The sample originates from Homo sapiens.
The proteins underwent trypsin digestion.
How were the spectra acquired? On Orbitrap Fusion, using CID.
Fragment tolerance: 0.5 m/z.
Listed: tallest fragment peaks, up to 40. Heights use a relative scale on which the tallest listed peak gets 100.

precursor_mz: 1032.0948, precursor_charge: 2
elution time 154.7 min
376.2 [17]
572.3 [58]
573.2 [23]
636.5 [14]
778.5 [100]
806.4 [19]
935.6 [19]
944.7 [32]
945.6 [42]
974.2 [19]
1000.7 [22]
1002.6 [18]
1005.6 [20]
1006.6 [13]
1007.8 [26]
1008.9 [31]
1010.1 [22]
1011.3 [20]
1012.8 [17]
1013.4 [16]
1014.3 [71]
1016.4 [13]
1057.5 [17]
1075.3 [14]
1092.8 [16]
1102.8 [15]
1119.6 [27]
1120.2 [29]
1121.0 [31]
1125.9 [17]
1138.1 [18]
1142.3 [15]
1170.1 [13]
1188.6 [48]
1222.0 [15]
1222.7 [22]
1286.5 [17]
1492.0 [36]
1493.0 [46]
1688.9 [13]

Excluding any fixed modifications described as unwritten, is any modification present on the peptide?
Yes, it has a TMT 6/10/11-plex tag on the N-terminus, acetylation on K11 and a TMT 6/10/11-plex tag on K14.

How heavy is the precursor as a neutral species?
It is 2062.175 Da, since (m/z − 1.00728) × 2 gives that value.

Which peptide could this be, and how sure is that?
[+229.1629]-VQDGLSDIAEK[+42.0106]FLK[+229.1629]
Estimated confidence: 0.99
Other contenders: none close

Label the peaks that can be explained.
y1	376.2
b3	572.3
b3 13C	573.2
y3	636.5
y4	806.4
y5	935.6
b7	944.7
b8	1057.5
y7-17	1102.8
y7	1119.6
y11	1492.0